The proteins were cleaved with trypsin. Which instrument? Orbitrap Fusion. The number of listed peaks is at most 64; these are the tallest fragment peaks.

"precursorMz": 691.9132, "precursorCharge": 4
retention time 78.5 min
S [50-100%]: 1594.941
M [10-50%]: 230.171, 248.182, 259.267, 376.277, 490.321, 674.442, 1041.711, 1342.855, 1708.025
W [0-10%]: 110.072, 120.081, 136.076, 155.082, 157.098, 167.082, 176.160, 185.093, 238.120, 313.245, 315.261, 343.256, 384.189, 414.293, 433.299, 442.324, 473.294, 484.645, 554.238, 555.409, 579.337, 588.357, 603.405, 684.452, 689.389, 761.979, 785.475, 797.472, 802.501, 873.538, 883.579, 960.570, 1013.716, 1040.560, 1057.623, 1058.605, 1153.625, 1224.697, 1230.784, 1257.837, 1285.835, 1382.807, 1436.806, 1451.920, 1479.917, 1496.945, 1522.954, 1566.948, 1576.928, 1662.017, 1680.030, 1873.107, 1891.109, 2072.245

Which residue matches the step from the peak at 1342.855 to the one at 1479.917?
The peaks are 137.062 apart, matching histidine (H) with residue mass 137.059.

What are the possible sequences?
(tmt)-LVIEK(tmt)PFGHDLPSAQALNK(tmt)
How sure: 99%
Lower-ranked matches: n/a

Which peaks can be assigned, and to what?
immonium H at 110.072 | immonium F at 120.081 | int(PS-CO) at 157.098 | int(PS-H2O) at 167.082 | int(PS) at 185.093 | whole tag at 230.171 | a1 at 315.261 | b1 at 343.256 | y1 at 376.277 | int(PSAQ) at 384.189 | b2 at 442.324 | y2-NH3 at 473.294 | y2 at 490.321 | int(PFGHD) at 554.238 | b3 at 555.409 | y3 at 603.405 | y4 at 674.442 | b4 at 684.452 | y5-NH3 at 785.475 | y5 at 802.501 | y6 at 873.538 | y7 at 960.570 | a5 at 1013.716 | b5 at 1041.711 | y8 at 1057.623 | a7 at 1257.837 | b7 at 1285.835 | b8 at 1342.855 | a9 at 1451.920 | b9 at 1479.917 | a10 at 1566.948 | b10-H2O at 1576.928 | b10 at 1594.941 | a11 at 1680.030 | b11 at 1708.025

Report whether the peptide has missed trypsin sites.
Count: 0.

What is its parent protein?
Glucose-6-phosphate 1-dehydrogenase (zwf, P54547), residues 145 to 163.

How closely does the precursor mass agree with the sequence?
A theoretical m/z of 691.9137 puts the error at -0.7 ppm.